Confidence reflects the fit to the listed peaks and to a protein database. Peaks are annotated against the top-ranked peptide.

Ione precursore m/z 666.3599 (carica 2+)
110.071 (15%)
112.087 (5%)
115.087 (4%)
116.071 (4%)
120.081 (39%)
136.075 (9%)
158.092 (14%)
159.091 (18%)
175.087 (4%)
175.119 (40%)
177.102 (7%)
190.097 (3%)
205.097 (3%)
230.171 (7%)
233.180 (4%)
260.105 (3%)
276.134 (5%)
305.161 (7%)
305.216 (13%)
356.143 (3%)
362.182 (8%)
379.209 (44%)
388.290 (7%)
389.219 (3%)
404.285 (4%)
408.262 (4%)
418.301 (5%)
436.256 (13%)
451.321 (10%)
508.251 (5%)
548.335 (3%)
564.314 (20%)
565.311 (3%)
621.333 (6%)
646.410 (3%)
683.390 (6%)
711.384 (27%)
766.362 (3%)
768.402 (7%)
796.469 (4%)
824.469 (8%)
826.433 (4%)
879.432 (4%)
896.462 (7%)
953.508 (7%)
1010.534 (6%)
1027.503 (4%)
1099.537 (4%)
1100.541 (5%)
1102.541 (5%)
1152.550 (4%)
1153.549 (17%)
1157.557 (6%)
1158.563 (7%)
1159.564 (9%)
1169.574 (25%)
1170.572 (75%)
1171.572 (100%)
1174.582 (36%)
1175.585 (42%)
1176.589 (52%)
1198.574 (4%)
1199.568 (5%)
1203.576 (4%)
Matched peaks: 175.119 (y1); 379.209 (y3); 508.251 (y4); 621.333 (y5); 768.402 (y6); 896.462 (y7); 436.256 (b1); 564.314 (b2); 711.384 (b3); 824.469 (b4); 953.508 (b5); 1010.534 (b6); 158.092 (y1-17); 305.161 (y2-17); 362.182 (y3-17); 879.432 (y7-17); 408.262 (a1); 683.390 (a3); 796.469 (a4); 389.219 (int(QFL)); 112.087 (imm R-17); 120.081 (imm F); 305.216 (cleaved tag)
Proposed peptide: [TMTpro]-MQFLEGFR
Probability correct: 99%
PTMs: a TMTpro tag on the N-terminus
Formula: C55[13C]7H95N13[15N]2O15S
Calculated mass: 1330.7028 Da
Mass error: +1.8 ppm
Organism: Homo sapiens
Neutral mass: 1330.705 Da
Order not fixed by the main ion series: none

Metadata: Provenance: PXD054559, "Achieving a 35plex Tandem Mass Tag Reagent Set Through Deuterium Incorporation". Source species: Homo sapiens. Recorded for this sample: material: cells. Protein digestion was performed with trypsin. The peptide ions were fragmented by HCD.